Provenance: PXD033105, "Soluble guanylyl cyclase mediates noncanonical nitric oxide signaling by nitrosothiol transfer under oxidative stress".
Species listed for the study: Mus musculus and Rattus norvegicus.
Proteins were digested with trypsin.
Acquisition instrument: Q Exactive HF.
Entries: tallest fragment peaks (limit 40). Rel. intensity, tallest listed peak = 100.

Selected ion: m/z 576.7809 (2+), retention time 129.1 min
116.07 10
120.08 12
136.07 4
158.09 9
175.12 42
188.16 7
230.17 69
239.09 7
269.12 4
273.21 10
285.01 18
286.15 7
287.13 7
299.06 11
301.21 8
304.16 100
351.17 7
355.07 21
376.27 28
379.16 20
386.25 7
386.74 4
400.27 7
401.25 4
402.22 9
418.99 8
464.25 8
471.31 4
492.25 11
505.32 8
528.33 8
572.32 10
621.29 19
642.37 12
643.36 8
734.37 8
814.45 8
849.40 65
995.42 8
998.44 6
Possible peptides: {"[TMT6plex]-C[Methylthio]IELDER": 0.99}
Mods: a TMT 6/10/11-plex tag on the N-terminus and methylthio (MMTS) blocking on C1; Formula: C44[13C]4H82N11[15N]O16S2; Mass error: -3.9 ppm; Backbone bonds with an ion: 6 of 6; Order taken from the database: none
Peak labels:
158.09 → y1-17
175.12 → y1
230.17 → intact tag
286.15 → y2-18
287.13 → y2-17
304.16 → y2
351.17 → a1
379.16 → b1
464.25 → a2
492.25 → b2
621.29 → b3
734.37 → b4
849.40 → b5